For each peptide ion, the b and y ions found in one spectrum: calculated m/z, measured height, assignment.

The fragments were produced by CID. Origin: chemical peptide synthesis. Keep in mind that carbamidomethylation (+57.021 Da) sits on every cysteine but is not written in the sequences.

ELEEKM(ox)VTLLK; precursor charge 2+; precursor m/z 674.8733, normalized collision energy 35
243.134 2 b_2
260.197 38 y_2
287.202 5 y_5++
315.161 1 b_5++
372.177 16 b_3
373.281 35 y_3
388.678 1 b_6++
474.329 2 y_4
488.736 15 b_8++
489.289 17 y_8++
501.219 19 b_4
545.278 17 b_9++
553.810 100 y_9++
573.397 3 y_5
601.820 5 b_10++
610.352 5 y_10++
629.314 6 b_5
720.432 18 y_6
848.527 30 y_7
875.418 2 b_7
976.466 24 b_8
977.570 24 y_8
1089.550 79 b_9
1106.613 51 y_9
1202.634 73 b_10
1219.697 2 y_10

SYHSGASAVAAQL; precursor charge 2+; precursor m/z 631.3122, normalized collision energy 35
260.160 14 y_2
331.198 8 y_3
388.162 2 b_3
402.235 14 y_4
430.698 4 b_9++
466.217 20 b_10++
475.194 2 b_4
501.303 39 y_5
565.765 100 b_12++
572.340 4 y_6
587.796 3 y_12++
603.252 6 b_6
659.372 2 y_7
690.284 3 b_7
761.321 11 b_8
860.390 63 b_9
874.463 2 y_10
931.427 38 b_10
1002.464 54 b_11
1011.522 2 y_11
1130.522 1 b_12

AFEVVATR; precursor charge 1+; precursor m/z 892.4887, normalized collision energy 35
347.204 3 y_3
348.155 24 b_3
446.272 6 y_4
447.224 43 b_4
545.341 100 y_5
546.292 17 b_5
617.329 10 b_6
674.383 8 y_6
718.377 11 b_7
821.452 16 y_7

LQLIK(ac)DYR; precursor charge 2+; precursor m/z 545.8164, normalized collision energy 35
175.119 1 y_1
242.150 39 b_2
338.182 42 y_2
355.234 24 b_3
425.245 8 y_6++
453.209 11 y_3
468.318 10 b_4
489.274 7 y_7++
623.315 33 y_4
638.424 7 b_5
736.399 39 y_5
753.451 33 b_6
849.483 100 y_6
916.514 3 b_7

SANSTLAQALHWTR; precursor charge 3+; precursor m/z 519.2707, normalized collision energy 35
159.076 4 b_2
360.151 2 b_4
456.246 2 y_7++
461.199 6 b_5
462.246 2 y_3
491.764 10 y_8++
548.307 18 y_9++
574.283 2 b_6
599.305 17 y_4
642.346 34 y_11++
691.347 13 b_13++
699.368 100 y_12++
734.886 2 y_13++

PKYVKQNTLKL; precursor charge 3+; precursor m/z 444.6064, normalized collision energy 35
132.102 2 y_1
226.155 15 b_2
260.197 6 y_2
308.694 3 b_5++
358.719 3 y_6++
372.724 5 b_6++
373.281 4 y_3
389.218 5 b_3
422.766 8 y_7++
429.745 7 b_7++
472.300 9 y_8++
474.329 2 y_4
480.269 3 b_8++
488.287 8 b_4
536.811 11 b_9++
553.832 100 y_9++
588.372 5 y_5
600.859 20 b_10++
616.382 4 b_5
617.880 15 y_10++
716.430 3 y_6
844.525 3 y_7
1072.615 2 b_9

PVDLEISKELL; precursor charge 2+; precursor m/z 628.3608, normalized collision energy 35
197.128 5 b_2
245.186 6 y_2
312.155 23 b_3
374.229 1 y_3
425.239 12 b_4
441.750 3 b_8++
502.324 13 y_4
506.271 47 b_9++
554.282 48 b_5
562.814 100 b_10++
579.834 1 y_10++
589.356 31 y_5
667.366 55 b_6
702.440 26 y_6
754.398 13 b_7
831.482 20 y_7
882.493 12 b_8
944.566 10 y_8
1011.536 47 b_9
1059.593 26 y_9
1124.620 19 b_10
1158.662 1 y_10

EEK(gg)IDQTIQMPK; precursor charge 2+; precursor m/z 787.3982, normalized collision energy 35
244.166 23 y_2
259.092 2 b_2
375.206 28 y_3
479.727 1 b_7++
501.230 23 b_3
503.265 30 y_4
536.269 2 b_8++
600.299 2 b_9++
614.314 10 b_4
616.349 16 y_5
658.356 62 y_10++
665.819 4 b_10++
714.345 3 b_11++
717.396 31 y_6
722.877 6 y_11++
729.341 30 b_5
845.455 30 y_7
857.400 3 b_6
958.448 6 b_7
960.482 100 y_8
1071.532 8 b_8
1073.566 53 y_9
1199.590 12 b_9
1315.704 2 y_10
1330.631 24 b_10

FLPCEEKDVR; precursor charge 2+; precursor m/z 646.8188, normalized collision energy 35
261.160 2 b_2
274.187 45 y_2
389.214 1 y_3
517.309 100 y_4
518.243 1 b_4
573.285 3 y_9++
775.394 2 y_6
776.328 2 b_6
935.425 2 y_7
1019.450 44 b_8
1032.478 18 y_8

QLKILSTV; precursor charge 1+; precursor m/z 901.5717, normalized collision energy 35
370.245 9 b_3
483.329 50 b_4
532.334 6 y_5
596.413 77 b_5
660.429 51 y_6
683.445 55 b_6
773.513 4 y_7
784.493 100 b_7

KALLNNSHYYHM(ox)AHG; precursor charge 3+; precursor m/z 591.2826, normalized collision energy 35
213.098 4 y_2
284.135 2 y_3
313.223 1 b_3
426.307 6 b_4
431.171 12 y_4
439.746 13 b_8++
447.682 8 y_7++
516.211 4 y_8++
521.277 9 b_9++
540.350 2 b_5
559.727 4 y_9++
568.230 10 y_5
602.809 4 b_10++
654.393 1 b_6
671.339 4 b_11++
673.770 15 y_11++
730.312 20 y_12++
731.293 22 y_6
741.425 4 b_7
744.856 7 b_12++
780.375 18 b_13++
786.854 51 y_13++
822.373 100 y_14++
878.484 6 b_8
894.356 11 y_7
1031.415 1 y_8

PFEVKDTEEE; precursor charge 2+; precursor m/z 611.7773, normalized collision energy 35
245.128 28 b_2
277.103 9 y_2
358.684 1 b_6++
374.171 28 b_3
375.661 2 y_6++
406.146 3 y_3
409.208 2 b_7++
425.195 1 y_7++
473.239 30 b_4
473.729 11 b_8++
489.717 2 y_8++
507.193 6 y_4
538.251 59 b_9++
563.251 5 y_9++
601.334 5 b_5
622.220 2 y_5
716.361 9 b_6
750.315 33 y_6
817.409 9 b_7
849.384 49 y_7
946.452 35 b_8
978.426 100 y_8
1075.494 30 b_9
1125.495 23 y_9